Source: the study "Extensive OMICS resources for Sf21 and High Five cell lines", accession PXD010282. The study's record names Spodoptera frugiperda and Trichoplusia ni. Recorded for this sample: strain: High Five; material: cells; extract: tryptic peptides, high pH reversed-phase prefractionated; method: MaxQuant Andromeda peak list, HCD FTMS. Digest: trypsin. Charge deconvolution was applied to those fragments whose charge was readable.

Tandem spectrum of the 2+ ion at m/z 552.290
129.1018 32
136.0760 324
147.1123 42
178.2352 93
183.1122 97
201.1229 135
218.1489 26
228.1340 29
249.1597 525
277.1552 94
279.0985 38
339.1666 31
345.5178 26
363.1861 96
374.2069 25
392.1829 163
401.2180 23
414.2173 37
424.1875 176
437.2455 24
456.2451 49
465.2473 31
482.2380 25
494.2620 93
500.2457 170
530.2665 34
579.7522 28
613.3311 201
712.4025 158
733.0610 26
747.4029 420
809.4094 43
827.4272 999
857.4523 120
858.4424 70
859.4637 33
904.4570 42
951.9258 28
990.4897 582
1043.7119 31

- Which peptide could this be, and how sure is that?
  LYDVLHSEK [99%]

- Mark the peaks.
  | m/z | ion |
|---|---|
| 147.1123 | y(1) |
| 363.1861 | y(3) |
| 500.2457 | y(4) |
| 613.3311 | y(5) |
| 712.4025 | y(6) |
| 827.4272 | y(7) |
| 414.2173 | y(7)^2 |
| 990.4897 | y(8) |
| 277.1552 | b(2) |
| 392.1829 | b(3) |
| 129.1018 | y(1)-H2O |
| 482.2380 | y(4)-H2O |
| 809.4094 | y(7)-H2O |
| 249.1597 | a(2) |
| 279.0985 | internal YD |
| 465.2473 | internal DVLH |
| 136.0760 | imm Y |

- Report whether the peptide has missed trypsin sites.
  No missed sites.

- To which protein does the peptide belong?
  Cyclin-dependent kinase 5 homolog (LOC118266303, A0A2H1V7L0, Spodoptera frugiperda), residues 66 to 74; number of other genes with the same peptide: 1.

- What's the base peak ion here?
  m/z 827.4272 corresponds to y(7), i.e. the last 7 residues (DVLHSEK), charge 1+.